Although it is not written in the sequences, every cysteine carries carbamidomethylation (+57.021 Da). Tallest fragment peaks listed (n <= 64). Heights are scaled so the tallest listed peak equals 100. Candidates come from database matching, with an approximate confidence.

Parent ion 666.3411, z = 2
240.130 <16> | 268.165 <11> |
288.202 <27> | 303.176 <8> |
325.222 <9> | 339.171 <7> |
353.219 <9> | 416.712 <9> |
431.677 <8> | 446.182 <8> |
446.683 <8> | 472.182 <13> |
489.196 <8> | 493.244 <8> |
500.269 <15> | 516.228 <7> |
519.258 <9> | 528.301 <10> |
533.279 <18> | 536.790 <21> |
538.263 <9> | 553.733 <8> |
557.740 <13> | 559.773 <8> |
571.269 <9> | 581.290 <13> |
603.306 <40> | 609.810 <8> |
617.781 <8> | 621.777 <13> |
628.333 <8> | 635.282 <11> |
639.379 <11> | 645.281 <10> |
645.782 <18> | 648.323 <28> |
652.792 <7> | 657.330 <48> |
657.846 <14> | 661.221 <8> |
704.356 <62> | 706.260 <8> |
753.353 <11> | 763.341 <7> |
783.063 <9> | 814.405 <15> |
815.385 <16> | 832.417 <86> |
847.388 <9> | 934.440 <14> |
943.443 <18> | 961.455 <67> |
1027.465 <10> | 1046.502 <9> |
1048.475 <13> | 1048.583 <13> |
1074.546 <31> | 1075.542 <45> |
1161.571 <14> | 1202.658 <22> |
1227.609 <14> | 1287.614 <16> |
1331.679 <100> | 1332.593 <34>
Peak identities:
- y2 +LR, 288.202
- y5 +AED, 603.306
- y6 +T, 704.356
- y7 +Q, 832.417
- y7++, 416.712
- y8 +E, 961.455
- y9 +L, 1074.546
- y10 +K, 1202.658
- b4, 500.269
- b5 +Q, 628.333
- y7-H2O, 814.405
- y7-NH3, 815.385
- y8-H2O, 943.443
- b2-H2O, 240.130
- b3-H2O, 353.219
- b9-NH3, 1027.465
- precursor-H2O++, 657.330
- precursor, 1331.679
Top hit: EKLEQTAEDLR 99%
Molecular formula: C55H94N16O22 | Calculated monoisotopic mass: 1330.6729 Da | Bonds covered: 7 of 10 | Residues whose order the peaks leave open: A7-D9, L10-R11

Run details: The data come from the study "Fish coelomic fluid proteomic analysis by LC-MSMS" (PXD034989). Proteins were cut into peptides with trypsin. The instrument was timsTOF Pro.